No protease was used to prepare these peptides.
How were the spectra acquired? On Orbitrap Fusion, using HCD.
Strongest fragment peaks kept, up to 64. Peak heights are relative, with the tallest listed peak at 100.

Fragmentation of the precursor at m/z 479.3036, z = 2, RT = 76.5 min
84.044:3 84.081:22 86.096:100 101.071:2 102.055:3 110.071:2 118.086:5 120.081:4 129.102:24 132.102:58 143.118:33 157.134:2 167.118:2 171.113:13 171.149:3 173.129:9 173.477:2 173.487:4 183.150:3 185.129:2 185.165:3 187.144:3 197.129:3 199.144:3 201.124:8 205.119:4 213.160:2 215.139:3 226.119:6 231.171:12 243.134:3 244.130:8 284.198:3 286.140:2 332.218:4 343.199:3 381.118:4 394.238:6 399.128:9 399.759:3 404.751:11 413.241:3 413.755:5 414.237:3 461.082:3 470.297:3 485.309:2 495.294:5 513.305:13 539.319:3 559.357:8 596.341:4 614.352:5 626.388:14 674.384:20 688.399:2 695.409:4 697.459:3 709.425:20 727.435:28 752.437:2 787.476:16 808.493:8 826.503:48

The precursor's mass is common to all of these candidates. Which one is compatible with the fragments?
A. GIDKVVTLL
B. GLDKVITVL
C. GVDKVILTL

The answer is B.

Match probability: 0.99
Labelled peaks: {"immonium K-17": 84.08, "immonium L/I": 86.10, "y1": 132.10, "a2": 143.12, "b2": 171.11, "TV-28 internal": 173.13, "IT-28 internal": 187.14, "IT-18 internal": 197.13, "TV internal": 201.12, "y2-18": 213.16, "IT internal": 215.14, "y2": 231.17, "DK internal": 244.13, "b3": 286.14, "y3": 332.22, "DKV internal": 343.20, "b8-18^2": 404.75, "b8^2": 413.76, "b4": 414.24, "parent-18^2": 470.30, "a5": 485.31, "b5-18": 495.29, "b5": 513.31, "b6": 626.39, "b7-18": 709.43, "b7": 727.44, "b8-18": 808.49, "b8": 826.50}